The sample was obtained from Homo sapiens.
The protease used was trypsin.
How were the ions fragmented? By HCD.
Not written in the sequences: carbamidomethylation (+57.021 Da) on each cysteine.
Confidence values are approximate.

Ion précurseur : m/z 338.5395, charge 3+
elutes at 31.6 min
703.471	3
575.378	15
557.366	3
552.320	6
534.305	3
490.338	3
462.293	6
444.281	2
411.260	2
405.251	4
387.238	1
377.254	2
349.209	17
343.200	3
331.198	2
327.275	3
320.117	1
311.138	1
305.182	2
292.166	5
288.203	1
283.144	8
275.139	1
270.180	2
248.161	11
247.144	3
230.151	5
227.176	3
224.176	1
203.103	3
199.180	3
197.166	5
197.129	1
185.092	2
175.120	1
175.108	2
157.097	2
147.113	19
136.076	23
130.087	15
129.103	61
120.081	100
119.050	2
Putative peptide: FYKLITTK (almost certain, 99%)
Chemical formula: C50H80N10O12 | Calculated mass: 1012.5957 Da | Intensity explained: 90% | Cleavages seen: 6 of 7 | From protein: Coronin-2A (CORO2A, Q92828) | Location: 340-347 | Order not fixed by the main ion series: F1-Y2
Ion assignments:
120.081	immonium F
129.103	y1-H2O
136.076	immonium Y
147.113	y1
349.209	y3
575.378	y5
130.087	y1-NH3
248.161	y2
283.144	a2
552.320	b4
462.293	y4
292.166	int. YK
230.151	y2-H2O
405.251	int. YKL
199.180	int. LI-CO
557.366	y5-H2O
534.305	b4-H2O
203.103	int. TT
703.471	y6
227.176	int. LI
331.198	y3-H2O
175.108	y3++
185.092	int. TT-H2O
444.281	y4-H2O
311.138	b2